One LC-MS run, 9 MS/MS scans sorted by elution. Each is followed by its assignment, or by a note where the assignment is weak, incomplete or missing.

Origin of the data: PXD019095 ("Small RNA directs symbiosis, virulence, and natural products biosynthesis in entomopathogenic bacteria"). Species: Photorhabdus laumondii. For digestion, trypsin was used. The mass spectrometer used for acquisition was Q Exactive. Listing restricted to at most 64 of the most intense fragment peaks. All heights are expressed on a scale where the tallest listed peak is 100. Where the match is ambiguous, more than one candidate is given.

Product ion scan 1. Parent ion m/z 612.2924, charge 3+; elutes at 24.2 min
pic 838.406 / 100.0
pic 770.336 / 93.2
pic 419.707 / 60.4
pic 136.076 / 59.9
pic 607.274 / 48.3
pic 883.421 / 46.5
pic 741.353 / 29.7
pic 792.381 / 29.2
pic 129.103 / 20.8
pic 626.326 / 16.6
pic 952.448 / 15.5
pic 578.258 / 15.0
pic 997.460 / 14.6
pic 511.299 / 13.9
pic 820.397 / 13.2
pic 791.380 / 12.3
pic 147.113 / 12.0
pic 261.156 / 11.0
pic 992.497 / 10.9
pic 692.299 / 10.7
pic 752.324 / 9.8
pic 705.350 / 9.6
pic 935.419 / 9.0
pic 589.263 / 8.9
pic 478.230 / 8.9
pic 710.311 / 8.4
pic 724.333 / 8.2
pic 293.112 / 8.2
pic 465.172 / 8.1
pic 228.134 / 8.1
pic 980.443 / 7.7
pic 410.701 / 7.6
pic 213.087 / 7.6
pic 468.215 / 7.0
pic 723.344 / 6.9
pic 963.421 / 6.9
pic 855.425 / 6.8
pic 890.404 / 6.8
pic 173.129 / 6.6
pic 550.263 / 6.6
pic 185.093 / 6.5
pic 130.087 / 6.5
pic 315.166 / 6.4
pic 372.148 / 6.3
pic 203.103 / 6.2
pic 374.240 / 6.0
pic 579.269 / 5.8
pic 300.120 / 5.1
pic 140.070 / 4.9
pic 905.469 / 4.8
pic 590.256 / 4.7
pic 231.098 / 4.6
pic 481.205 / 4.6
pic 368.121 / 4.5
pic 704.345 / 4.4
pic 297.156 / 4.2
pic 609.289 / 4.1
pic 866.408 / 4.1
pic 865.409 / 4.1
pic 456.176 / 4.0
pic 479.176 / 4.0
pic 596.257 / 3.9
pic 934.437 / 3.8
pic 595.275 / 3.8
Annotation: none
Leading candidate: unassigned

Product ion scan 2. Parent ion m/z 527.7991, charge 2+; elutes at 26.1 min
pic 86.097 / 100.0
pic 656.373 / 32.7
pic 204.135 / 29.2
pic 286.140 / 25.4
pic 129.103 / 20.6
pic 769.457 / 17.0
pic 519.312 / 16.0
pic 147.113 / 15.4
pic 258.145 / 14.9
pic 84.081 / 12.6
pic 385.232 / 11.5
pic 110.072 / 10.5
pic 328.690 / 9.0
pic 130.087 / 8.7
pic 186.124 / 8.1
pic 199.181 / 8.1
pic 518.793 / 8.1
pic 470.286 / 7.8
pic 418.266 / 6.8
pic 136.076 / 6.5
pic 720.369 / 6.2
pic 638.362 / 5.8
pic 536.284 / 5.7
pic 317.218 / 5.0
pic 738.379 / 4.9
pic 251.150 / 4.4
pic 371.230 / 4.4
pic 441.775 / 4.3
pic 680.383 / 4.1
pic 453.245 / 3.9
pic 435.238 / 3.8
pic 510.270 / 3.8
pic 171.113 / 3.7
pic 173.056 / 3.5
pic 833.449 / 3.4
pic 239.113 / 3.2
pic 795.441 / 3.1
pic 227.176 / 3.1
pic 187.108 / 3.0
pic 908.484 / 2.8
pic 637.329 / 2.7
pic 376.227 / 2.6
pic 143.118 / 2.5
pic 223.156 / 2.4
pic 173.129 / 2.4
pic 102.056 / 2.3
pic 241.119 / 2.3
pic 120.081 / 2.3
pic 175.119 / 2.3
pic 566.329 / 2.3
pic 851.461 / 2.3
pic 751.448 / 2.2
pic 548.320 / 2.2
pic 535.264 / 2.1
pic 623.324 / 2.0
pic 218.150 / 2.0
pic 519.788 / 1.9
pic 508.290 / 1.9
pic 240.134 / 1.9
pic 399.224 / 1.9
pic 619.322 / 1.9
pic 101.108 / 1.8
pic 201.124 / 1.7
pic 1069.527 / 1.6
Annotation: none
Leading candidate: none found

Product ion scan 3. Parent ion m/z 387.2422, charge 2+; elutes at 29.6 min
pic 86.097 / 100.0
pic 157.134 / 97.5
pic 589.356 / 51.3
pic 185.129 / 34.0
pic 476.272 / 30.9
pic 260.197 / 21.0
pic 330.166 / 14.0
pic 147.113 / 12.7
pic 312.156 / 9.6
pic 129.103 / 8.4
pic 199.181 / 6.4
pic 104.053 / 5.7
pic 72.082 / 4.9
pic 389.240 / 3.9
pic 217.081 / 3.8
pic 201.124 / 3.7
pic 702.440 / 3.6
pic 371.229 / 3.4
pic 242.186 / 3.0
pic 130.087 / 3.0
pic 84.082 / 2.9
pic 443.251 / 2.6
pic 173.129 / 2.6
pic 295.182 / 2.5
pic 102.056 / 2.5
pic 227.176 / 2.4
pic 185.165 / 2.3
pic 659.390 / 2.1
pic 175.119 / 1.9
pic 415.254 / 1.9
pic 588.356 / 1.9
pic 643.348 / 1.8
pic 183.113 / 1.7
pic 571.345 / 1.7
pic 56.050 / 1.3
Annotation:
147.113 → y1 +K
260.197 → y2 +L
389.240 → y3 +E
476.272 → y4 +S
589.356 → y5 +I
295.182 → y5++
702.440 → y6 +L
185.129 → b2 +AL
129.103 → y1-H2O
130.087 → y1-NH3
242.186 → y2-H2O
371.229 → y3-H2O
571.345 → y5-H2O
157.134 → a2
173.129 → internal IS-CO
183.113 → internal IS-H2O
199.181 → internal LI-CO
201.124 → internal IS
217.081 → internal SE
227.176 → internal LI
312.156 → internal ISE-H2O
330.166 → internal ISE
443.251 → internal LISE
84.082 → imm(K-NH3)
86.097 → imm(L/I)
102.056 → imm(E)
Leading candidate: ALISELK
Assignment confidence: confident
Calculated mass: 772.4695 Da
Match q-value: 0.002
Order not shown by the fragments: none

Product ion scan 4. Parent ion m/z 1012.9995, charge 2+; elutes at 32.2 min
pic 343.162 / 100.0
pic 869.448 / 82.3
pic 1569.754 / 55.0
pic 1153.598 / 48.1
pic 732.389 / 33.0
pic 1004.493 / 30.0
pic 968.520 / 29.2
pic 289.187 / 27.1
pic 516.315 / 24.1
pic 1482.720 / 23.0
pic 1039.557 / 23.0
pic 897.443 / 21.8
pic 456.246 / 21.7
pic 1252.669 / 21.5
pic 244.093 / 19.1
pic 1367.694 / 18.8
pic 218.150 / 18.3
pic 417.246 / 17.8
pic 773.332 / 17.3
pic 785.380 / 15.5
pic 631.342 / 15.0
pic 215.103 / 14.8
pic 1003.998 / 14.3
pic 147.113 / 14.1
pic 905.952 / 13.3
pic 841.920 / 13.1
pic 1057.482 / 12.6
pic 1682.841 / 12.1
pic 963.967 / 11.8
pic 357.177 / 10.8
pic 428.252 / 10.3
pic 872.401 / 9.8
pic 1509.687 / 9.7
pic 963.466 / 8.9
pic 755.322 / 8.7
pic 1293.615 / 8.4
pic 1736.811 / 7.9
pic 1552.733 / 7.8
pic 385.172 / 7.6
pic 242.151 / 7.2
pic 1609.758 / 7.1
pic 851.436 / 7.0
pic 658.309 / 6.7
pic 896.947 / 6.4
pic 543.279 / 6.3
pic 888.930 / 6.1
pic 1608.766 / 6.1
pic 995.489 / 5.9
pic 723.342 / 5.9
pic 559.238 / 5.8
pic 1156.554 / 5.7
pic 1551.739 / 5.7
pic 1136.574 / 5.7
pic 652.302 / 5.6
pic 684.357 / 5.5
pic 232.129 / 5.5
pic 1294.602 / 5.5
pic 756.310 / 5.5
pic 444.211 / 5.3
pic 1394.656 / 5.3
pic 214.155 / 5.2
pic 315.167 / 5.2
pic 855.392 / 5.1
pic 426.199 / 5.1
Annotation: none
Leading candidate: no confident match
Part of the spectrum fits: VDQLSNDVNAVHTDVQAAK, charge 2, m/z 1012.51; its peaks: y1 147.113, b2 215.103, y2 218.150, y3 289.187, b3 343.162, y4 417.246, b4 456.246, y5 516.315, b5 543.279, y6 631.342, y7 732.389, y8 869.448, y9 968.520, y10 1039.557, y11 1153.598, y12 1252.669, y13 1367.694

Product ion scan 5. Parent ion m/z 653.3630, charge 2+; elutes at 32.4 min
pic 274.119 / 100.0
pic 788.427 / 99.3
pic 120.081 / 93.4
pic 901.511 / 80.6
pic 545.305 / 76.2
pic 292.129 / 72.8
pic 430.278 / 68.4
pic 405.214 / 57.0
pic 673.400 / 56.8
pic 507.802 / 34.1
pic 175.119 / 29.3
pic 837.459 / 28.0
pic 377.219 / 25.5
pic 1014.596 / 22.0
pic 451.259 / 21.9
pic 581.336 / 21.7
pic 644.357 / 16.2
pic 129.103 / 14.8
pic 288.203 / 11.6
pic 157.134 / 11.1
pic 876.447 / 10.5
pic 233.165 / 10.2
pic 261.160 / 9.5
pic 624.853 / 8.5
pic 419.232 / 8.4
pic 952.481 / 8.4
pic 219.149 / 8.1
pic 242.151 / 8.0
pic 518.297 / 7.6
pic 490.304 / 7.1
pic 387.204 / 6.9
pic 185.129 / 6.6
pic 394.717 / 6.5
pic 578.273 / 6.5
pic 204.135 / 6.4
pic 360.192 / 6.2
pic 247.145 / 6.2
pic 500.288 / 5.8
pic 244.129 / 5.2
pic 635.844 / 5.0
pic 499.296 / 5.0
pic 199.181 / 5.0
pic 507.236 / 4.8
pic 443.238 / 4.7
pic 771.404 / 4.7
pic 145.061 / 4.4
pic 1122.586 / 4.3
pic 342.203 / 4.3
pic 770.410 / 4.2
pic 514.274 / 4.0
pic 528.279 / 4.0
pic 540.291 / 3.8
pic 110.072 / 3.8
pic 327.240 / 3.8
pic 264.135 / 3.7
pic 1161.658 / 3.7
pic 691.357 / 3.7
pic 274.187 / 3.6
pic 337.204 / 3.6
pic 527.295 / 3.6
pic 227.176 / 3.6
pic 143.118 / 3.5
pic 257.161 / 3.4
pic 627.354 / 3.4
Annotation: none
Leading candidate: none found

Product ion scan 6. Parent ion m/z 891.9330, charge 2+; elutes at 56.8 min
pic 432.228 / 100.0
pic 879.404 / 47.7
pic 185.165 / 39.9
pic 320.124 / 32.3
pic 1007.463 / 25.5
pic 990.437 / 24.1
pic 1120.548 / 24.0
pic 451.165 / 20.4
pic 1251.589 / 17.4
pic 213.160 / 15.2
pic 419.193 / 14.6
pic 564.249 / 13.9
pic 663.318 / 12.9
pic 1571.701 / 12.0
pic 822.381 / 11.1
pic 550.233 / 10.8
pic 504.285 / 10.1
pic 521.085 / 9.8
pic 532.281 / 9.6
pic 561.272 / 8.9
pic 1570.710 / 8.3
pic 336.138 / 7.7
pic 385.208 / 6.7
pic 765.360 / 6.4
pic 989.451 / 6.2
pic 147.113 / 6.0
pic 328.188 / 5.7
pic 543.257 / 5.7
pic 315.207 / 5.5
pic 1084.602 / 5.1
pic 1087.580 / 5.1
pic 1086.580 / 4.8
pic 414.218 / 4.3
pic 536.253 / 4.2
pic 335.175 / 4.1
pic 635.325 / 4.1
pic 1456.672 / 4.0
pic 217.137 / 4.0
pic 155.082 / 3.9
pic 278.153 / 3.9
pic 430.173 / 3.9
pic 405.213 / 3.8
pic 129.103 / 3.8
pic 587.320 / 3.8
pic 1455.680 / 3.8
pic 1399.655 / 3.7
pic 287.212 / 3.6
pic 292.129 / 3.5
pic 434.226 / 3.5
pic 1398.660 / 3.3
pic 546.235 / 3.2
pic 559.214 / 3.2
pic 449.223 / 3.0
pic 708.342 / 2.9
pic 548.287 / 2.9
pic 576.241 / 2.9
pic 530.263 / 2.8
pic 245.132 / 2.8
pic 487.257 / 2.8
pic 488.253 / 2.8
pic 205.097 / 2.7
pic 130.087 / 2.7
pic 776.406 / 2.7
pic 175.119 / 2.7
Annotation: none
Leading candidate: unassigned

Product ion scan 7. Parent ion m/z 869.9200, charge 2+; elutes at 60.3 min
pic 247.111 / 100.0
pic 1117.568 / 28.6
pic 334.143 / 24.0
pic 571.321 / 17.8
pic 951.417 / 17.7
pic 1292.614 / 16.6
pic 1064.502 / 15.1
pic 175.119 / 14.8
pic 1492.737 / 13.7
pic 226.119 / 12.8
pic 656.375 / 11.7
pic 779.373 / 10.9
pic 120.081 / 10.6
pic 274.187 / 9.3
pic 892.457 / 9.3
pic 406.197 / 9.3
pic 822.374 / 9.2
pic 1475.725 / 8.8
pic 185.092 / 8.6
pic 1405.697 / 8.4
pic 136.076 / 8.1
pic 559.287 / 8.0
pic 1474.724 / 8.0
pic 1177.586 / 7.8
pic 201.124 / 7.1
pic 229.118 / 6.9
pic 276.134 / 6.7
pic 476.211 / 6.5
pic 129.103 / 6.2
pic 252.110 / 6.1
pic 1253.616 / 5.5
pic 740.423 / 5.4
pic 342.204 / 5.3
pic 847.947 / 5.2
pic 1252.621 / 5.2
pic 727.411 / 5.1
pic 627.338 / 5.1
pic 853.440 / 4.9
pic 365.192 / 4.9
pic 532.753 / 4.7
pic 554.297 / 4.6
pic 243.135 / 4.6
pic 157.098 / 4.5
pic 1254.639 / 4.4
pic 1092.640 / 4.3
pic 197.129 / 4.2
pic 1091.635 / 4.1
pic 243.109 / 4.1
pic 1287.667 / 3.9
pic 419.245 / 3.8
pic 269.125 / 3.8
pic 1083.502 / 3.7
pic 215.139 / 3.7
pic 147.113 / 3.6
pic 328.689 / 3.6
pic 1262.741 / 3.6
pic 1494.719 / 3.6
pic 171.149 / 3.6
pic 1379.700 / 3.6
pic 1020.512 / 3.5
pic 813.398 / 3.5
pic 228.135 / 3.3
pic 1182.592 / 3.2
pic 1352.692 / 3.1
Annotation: none
Leading candidate: not identified

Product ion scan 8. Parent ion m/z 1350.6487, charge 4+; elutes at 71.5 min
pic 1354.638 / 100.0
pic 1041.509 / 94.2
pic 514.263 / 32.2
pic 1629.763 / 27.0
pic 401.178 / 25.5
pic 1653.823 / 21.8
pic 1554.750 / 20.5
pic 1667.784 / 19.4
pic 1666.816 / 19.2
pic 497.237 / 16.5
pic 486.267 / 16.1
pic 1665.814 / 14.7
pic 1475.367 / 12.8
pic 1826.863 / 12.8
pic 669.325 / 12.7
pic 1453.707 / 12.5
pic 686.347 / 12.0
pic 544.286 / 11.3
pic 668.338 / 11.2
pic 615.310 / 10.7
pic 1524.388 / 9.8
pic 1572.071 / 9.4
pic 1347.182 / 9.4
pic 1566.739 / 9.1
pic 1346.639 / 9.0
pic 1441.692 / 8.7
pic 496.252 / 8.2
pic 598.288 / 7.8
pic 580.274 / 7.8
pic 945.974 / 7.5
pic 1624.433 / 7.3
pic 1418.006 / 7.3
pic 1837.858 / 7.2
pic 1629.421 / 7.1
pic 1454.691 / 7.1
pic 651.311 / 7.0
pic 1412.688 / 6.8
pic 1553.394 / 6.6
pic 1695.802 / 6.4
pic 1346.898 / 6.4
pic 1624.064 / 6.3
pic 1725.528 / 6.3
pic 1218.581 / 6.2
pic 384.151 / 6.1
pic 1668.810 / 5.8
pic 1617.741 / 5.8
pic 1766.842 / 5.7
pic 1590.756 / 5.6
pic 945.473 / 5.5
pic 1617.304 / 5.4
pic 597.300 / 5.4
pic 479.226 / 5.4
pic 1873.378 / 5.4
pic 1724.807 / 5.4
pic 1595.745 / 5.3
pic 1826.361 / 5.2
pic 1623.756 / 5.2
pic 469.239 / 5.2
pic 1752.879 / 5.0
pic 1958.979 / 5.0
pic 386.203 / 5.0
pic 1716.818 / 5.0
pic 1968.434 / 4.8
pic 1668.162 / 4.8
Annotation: none
Leading candidate: no confident match

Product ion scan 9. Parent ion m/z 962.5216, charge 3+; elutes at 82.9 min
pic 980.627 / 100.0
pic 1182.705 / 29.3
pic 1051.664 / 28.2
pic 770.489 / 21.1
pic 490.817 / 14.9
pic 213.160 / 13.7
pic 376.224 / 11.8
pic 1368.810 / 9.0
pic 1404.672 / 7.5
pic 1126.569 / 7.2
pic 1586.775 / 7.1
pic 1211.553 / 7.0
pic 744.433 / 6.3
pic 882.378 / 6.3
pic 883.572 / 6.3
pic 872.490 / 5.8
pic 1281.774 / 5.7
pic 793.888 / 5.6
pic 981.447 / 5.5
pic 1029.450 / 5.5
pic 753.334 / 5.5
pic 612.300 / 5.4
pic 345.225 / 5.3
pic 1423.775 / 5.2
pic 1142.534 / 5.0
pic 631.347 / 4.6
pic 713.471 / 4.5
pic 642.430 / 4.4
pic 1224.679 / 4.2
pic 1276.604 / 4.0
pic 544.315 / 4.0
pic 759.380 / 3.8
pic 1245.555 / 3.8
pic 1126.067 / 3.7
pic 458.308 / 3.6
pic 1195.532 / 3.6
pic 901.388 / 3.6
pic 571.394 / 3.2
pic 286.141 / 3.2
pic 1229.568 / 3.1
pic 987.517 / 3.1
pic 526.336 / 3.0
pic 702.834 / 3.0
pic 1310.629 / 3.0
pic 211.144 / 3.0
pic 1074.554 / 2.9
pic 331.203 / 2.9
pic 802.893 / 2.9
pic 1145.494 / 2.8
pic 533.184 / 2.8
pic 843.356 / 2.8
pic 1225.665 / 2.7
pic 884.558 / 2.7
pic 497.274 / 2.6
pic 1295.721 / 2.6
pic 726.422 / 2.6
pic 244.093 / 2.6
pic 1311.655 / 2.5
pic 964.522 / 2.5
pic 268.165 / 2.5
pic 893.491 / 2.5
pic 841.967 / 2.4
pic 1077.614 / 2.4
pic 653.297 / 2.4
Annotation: none
Leading candidate: none found